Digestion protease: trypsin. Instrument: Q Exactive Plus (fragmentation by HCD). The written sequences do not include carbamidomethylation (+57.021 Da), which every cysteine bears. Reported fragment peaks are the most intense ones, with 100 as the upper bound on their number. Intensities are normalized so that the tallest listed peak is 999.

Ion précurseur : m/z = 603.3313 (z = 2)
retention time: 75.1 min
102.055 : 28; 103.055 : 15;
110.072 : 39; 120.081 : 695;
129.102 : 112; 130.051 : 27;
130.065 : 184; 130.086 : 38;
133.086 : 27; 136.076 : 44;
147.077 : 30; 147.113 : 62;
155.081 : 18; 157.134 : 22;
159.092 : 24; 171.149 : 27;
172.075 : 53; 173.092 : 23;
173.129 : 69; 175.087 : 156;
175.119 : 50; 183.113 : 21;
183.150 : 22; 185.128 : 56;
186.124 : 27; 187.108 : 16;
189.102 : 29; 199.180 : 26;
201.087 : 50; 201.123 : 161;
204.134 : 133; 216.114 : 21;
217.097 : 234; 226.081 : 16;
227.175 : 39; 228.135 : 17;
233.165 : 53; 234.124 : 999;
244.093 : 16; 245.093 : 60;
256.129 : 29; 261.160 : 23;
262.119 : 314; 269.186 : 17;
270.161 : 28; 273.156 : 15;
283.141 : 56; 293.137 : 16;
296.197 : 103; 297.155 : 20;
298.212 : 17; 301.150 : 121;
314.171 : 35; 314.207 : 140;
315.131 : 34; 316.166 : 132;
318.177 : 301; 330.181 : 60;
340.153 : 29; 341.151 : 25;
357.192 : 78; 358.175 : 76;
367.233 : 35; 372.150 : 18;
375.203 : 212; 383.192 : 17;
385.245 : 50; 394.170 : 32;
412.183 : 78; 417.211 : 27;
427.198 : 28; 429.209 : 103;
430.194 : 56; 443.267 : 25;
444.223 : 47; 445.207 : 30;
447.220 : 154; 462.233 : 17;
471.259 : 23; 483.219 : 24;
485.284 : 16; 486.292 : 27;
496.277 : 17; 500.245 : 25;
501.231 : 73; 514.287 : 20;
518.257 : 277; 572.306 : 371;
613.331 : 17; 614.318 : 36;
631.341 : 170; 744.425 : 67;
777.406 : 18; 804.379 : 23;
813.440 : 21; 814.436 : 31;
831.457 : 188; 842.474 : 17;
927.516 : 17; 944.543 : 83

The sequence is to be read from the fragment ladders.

From precursor m/z 603.3313 and charge 2+, the neutral mass comes to 1204.648 Da.

We read the y series from the C-terminus, starting from water plus a proton (19.018):
y1 147.113: +128.095 = K
y2 204.134: +57.021 = G
y3 318.177: +114.043 = N
y4 447.220: +129.043 = E
y5 518.257: +71.037 = A
y6 631.341: +113.084 = L/I
y7 744.425: +113.084 = L/I
y8 831.457: +87.032 = S
y9 944.543: +113.086 = L/I
Last y ion to whole peptide (MH+): 261.11 = possibly F + N

b fragments, read from the N-terminus, starting with one proton (1.007):
b2 262.119: +261.112 = possibly F + N
b3 375.203: +113.084 = L/I
b4 462.233: +87.030 = S

Partial sequence: {261.112}LSLLAENGK. Mass does not tell L from I, so L stands for either.

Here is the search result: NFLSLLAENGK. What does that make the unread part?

NF accounts for the 261.112 gap (calc. 261.111).
The peptide's calculated mass is 1204.645 Da.

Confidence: near certain
Ion assignments:
immonium E: 102.055
immonium F: 120.081
y1-H2O: 129.102
y1-NH3: 130.086
y1: 147.113
LA-CO internal: 157.134
AE-CO internal: 173.092
LS-CO internal: 173.129
LS-H2O internal: 183.113
LA internal: 185.128
y2-H2O: 186.124
y2-NH3: 187.108
LL-CO internal: 199.180
AE internal: 201.087
LS internal: 201.123
y2: 204.134
EN-H2O internal: 226.081
LL internal: 227.175
FL-CO internal: 233.165
a2: 234.124
EN internal: 244.093
b2-NH3: 245.093
FL internal: 261.160
b2: 262.119
LSL-H2O internal: 296.197
LLA internal: 298.212
y3-NH3: 301.150
LAE internal: 314.171
LSL internal: 314.207
AEN internal: 315.131
y3: 318.177
b3-H2O: 357.192
b3-NH3: 358.175
AENG internal: 372.150
b3: 375.203
SLLA internal: 385.245
y4-H2O: 429.209
y4-NH3: 430.194
b4-H2O: 444.223
b4-NH3: 445.207
y4: 447.220
b4: 462.233
y5-H2O: 500.245
y5-NH3: 501.231
y5: 518.257
y6-H2O: 613.331
y6-NH3: 614.318
y6: 631.341
y7: 744.425
y8-H2O: 813.440
y8-NH3: 814.436
y8: 831.457
y9-NH3: 927.516
y9: 944.543